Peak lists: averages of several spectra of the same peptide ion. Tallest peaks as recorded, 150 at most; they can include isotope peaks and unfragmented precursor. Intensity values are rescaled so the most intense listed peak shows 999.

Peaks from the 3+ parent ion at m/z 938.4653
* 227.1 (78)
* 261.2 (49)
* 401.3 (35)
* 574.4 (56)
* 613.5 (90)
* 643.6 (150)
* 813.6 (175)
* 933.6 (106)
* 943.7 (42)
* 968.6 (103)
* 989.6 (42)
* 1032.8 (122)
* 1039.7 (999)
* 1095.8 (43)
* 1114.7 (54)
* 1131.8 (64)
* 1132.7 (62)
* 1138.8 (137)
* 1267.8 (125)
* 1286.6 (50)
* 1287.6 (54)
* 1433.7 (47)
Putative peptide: EGSHYSPPLC[Carbamidomethyl]TGFLEVPESLEPLVR - 0.90
Mods: carbamidomethylation on C10; Formula: C126H193N31O40S; Theoretical neutral mass: 2812.3742 Da; Explained intensity: 72%
Fragment ions:
ion	m/z
y5	613.5
y7	813.6
y9	1039.7
y10	1138.8
y11	1267.8
b5	574.4
b9	968.6
b12	1286.6
b12++	643.6
b13	1433.7

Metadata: The sample under study is from Zea mays. Fragmentation was carried out by HCD. Fragment tolerance: 0.5 m/z.